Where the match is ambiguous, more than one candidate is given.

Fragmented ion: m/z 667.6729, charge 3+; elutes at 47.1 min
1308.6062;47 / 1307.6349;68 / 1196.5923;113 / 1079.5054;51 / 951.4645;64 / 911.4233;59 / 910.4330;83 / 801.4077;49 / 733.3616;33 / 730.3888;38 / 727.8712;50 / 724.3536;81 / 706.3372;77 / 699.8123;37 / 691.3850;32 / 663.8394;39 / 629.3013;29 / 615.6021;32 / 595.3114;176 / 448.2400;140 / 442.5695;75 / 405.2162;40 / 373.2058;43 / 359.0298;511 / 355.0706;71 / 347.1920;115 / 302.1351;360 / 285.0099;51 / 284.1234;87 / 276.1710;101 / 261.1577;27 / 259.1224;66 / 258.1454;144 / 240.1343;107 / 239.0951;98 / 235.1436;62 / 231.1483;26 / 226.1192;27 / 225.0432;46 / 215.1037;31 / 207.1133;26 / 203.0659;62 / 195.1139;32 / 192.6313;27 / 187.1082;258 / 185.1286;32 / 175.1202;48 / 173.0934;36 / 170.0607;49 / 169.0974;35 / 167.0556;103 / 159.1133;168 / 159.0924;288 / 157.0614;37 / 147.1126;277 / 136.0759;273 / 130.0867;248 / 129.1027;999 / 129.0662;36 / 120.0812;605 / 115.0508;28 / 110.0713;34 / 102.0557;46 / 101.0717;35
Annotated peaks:
  147.1126 y1 +K
  347.1920 y3 +AE
  448.2400 y4 +T
  595.3114 y5 +F
  724.3536 y6 +E
  910.4330 y7 +W
  1196.5923 y10 +TGK
  951.4645 y16++
  187.1082 b2 +VS
  302.1351 b3 +D
  129.1027 y1-H2O
  130.0867 y1-NH3
  258.1454 y2-H2O
  706.3372 y6-H2O
  1307.6349 y11-H2O
  1308.6062 y11-NH3
  169.0974 b2-H2O
  284.1234 b3-H2O
  159.1133 a2
  173.0934 TA internal
  203.0659 SD internal
  215.1037 DV internal
  276.1710 FK internal
  405.2162 FKE internal
  102.0557 immonium E
  120.0812 immonium F
  159.0924 immonium W
Possible peptides:
1) VSDVFKETGKWEFTAEK - 0.99
Formula: C92H137N21O29 | Theoretical neutral mass: 1999.9891 Da | Intensity explained: 66% | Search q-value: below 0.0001 | Precursor neutral mass: 1999.997 Da

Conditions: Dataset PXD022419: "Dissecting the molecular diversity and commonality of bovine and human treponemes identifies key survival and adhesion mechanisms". Sample conditions: material: cell pellet. Digestion enzyme: trypsin. Mass spectrometer used: Q Exactive.